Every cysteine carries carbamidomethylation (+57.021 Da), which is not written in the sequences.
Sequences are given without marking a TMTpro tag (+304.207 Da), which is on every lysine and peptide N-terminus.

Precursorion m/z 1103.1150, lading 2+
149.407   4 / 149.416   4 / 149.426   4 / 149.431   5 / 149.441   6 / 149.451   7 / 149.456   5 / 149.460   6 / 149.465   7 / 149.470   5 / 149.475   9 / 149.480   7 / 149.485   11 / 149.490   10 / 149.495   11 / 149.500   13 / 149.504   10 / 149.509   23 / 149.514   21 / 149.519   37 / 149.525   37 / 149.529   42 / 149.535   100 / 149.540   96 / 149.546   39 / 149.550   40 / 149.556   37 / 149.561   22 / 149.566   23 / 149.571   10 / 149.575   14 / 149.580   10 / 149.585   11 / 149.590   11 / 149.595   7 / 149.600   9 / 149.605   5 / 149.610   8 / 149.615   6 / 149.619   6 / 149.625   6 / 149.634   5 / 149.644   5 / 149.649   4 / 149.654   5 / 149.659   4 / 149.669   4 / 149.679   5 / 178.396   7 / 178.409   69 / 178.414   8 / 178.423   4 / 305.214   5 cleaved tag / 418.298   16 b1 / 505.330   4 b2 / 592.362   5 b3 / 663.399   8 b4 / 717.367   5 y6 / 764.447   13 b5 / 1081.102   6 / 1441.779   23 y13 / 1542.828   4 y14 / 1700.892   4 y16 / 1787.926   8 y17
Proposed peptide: LSSATPTSLQVVWSTPAR (confidence 90%)
Mods: only the fixed ones
Precursor error: +1.3 ppm
Intensity explained: 10%
Bonds covered: 6 of 17
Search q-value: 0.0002
Source protein: Usherin (USH2A, O75445)
Location: 2443-2460
Measured neutral mass: 2204.215 Da
Order taken from the database: P6-V12, W13-R18

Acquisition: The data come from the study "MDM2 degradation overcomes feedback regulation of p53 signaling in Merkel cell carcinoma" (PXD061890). Taxonomy: Homo sapiens. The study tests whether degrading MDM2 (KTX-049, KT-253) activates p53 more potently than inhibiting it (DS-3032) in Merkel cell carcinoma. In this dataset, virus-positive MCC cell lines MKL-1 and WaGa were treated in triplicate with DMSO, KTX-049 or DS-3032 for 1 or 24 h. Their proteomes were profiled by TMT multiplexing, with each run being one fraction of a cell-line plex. Peptides were produced with trypsin as the protease. Mass spectrometer Orbitrap Fusion Lumos, fragmentation HCD.